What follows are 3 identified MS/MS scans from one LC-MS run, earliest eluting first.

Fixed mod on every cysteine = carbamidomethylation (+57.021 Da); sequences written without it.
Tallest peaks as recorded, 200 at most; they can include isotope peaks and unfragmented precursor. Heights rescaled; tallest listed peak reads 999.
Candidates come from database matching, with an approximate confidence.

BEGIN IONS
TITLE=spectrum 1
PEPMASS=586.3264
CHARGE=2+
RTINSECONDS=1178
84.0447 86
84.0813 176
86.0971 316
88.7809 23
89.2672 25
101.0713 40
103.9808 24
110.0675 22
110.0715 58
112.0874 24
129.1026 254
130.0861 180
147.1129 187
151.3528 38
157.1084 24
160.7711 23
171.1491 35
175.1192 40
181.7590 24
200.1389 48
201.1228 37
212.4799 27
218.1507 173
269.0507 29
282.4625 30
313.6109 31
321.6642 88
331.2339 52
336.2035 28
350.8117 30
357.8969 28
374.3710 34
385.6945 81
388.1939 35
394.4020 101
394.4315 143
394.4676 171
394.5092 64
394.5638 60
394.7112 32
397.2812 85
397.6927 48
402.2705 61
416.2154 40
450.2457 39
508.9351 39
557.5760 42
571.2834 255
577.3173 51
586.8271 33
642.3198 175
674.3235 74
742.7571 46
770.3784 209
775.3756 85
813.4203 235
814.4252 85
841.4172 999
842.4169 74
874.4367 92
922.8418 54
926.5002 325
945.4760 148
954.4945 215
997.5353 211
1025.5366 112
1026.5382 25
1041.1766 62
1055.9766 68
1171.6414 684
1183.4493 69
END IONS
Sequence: RSPTEAQALAK
Probability correct: 0.99
Modified residues: none
Molecular formula: C49H86N16O17
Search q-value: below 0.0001
Precursor neutral mass: 1170.638 Da
Interpreted peaks:
147.1129	y1 +K
218.1507	y2 +A
331.2339	y3 +L
402.2705	y4 +A
571.2834	b5
642.3198	b6 +A
321.6642	b6^2
770.3784	b7 +Q
385.6945	b7^2
841.4172	b8 +A
954.4945	b9 +L
1025.5366	b10 +A
129.1026	y1-H2O
130.0861	y1-NH3
200.1389	y2-H2O
201.1228	y2-NH3
997.5353	y10-H2O
813.4203	a8
926.5002	a9
577.3173	p-H2O^2
1171.6414	p
84.0447	immonium E-H2O
84.0813	immonium K-NH3
86.0971	immonium L/I
101.0713	immonium Q
112.0874	immonium R-NH3
814.4252	a8 M+1
842.4169	b8 M+1
1026.5382	b10 M+1

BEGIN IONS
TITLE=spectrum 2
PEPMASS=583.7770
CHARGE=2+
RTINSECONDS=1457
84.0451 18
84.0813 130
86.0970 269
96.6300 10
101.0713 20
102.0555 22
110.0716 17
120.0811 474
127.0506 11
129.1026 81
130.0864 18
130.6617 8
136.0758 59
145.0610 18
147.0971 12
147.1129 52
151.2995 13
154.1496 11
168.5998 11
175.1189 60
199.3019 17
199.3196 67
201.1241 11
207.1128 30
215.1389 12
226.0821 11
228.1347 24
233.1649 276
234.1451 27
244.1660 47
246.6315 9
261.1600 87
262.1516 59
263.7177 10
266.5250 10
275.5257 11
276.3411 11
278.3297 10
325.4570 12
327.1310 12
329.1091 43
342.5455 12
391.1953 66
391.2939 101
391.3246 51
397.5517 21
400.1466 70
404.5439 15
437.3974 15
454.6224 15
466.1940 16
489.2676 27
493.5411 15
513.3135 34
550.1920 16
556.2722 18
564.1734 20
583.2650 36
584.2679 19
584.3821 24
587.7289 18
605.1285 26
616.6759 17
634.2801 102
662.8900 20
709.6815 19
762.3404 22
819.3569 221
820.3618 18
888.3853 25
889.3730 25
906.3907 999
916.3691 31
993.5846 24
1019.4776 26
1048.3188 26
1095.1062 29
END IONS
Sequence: FLSGQNEESR
Probability correct: 0.99
Modified residues: none
Molecular formula: C48H75N15O19
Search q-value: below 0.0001
Precursor neutral mass: 1165.539 Da
Interpreted peaks:
175.1189	y1 +R
262.1516	y2 +S
391.1953	y3 +E
634.2801	y5 +NE
762.3404	y6 +Q
819.3569	y7 +G
906.3907	y8 +S
1019.4776	y9 +L
261.1600	b2 +FL
889.3730	y8-NH3
233.1649	a2
127.0506	int(SG-H2O)
145.0610	int(SG)
201.1241	int(LS)
84.0451	immonium E-H2O
86.0970	immonium L/I
101.0713	immonium Q
102.0555	immonium E
120.0811	immonium F
820.3618	y7 M+1

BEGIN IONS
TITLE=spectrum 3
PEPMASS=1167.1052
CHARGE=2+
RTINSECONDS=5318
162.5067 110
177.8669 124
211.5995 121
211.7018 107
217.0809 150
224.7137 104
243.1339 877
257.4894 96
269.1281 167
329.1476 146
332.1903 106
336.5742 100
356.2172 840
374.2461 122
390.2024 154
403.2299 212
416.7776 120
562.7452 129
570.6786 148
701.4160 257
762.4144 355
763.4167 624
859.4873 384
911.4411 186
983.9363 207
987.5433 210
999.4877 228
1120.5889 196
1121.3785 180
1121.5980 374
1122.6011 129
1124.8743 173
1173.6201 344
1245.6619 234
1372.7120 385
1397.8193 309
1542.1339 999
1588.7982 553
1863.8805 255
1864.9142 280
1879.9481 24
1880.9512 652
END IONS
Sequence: LELLFESEQAWQSALQEAIK
Probability correct: 0.90
Modified residues: none
Molecular formula: C106H165N25O34
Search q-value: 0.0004
Precursor neutral mass: 2332.196 Da
Interpreted peaks:
701.4160	y6
859.4873	y8 +SA
987.5433	y9 +Q
1173.6201	y10 +W
1372.7120	y12 +QA
1588.7982	y14 +SE
1864.9142	y16 +FE
243.1339	b2 +LE
356.2172	b3 +L
329.1476	int(EQA)
374.2461	int(LLF)
390.2024	int(LFE)

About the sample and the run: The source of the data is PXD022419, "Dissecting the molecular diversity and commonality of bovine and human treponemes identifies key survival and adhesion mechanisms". Recorded for this sample: organism: Treponema phagedenis; material: cell pellet. Digested with trypsin. The data come from Q Exactive.